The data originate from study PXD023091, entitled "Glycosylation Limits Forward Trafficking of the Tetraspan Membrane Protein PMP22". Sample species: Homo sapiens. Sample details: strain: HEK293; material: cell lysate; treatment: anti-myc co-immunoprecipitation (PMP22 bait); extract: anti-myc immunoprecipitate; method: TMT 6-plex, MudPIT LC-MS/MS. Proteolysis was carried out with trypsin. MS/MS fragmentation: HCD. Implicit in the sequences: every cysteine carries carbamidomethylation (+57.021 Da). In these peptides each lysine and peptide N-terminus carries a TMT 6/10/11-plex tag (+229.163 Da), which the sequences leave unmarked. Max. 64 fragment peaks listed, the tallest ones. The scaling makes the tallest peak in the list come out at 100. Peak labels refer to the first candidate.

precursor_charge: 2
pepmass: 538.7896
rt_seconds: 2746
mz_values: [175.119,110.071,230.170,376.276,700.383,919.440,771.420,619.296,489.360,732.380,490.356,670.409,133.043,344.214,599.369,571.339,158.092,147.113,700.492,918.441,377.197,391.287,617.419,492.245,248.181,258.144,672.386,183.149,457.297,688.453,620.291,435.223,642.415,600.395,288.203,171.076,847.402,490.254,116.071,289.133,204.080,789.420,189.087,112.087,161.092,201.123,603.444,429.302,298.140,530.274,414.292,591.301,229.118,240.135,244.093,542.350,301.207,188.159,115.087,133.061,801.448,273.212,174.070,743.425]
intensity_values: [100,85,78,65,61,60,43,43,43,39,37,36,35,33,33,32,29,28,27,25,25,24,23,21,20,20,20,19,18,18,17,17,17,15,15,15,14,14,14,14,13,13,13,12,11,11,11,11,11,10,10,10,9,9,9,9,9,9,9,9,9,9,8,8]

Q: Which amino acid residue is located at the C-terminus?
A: Arginine, i.e. R.

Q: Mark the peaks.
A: 112.087: imm R-NH3 | 158.092: y1-NH3 | 175.119: y1 | 230.170: whole tag | 289.133: y2-NH3 | 344.214: b1 | 377.197: y3 | 429.302: a2 | 457.297: b2 | 530.274: precursor-NH3²⁺ | 571.339: b3 | 672.386: a4 | 700.383: b4 | 743.425: a5 | 771.420: b5

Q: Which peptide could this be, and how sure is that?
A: NINEAMR (confidence 99%)

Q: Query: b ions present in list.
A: b1, b2, b3, b4 and b5.

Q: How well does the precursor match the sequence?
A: The mass error is -0.1 ppm, as the calculated m/z is 538.7896.

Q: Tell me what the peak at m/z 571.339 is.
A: m/z 571.339: b3, the first 3 residues (NIN), charge 1+.

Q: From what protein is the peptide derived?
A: Ras-related protein Rab-7L1 (RAB29, O14966), residues 161 to 167.